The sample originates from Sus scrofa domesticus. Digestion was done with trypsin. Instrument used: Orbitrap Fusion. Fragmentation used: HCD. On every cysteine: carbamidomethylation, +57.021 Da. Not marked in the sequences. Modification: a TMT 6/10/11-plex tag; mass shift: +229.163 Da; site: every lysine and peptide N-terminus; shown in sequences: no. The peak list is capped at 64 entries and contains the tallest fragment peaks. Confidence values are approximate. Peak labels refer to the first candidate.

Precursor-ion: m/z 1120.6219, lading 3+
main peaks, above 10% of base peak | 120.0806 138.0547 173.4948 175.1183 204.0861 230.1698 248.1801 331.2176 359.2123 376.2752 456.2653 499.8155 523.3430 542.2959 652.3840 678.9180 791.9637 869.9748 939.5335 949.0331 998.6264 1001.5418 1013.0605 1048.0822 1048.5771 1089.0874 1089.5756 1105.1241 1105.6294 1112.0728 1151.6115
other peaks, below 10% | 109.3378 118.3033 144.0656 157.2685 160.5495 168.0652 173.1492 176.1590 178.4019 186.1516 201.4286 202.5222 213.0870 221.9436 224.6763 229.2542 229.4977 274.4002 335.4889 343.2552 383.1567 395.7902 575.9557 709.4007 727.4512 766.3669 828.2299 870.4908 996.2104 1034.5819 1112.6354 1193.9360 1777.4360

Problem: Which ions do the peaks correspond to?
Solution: 230.17 is tag ion; 359.21 is b1; 1151.61 is y8; 376.28 is y1; 331.22 is a1; 523.34 is y2; 1048.58 is b14^2; 1105.63 is b15^2 isotope; 678.92 is b8^2; 1013.06 is b13^2; 939.53 is y6; 949.03 is b12^2; 652.38 is y3; 542.30 is internal PPSFL; 120.08 is imm. F; 456.27 is b2; 791.96 is b10^2; 1105.12 is b15^2

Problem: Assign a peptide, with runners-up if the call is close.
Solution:
- EPPSFLVKPEWQQAIPDSTVEFK (99%)

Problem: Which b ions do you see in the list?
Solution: b1, b2, b8, b10, b12, b13, b14 and b15.

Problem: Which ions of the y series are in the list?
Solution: y1, y2, y3, y6 and y8.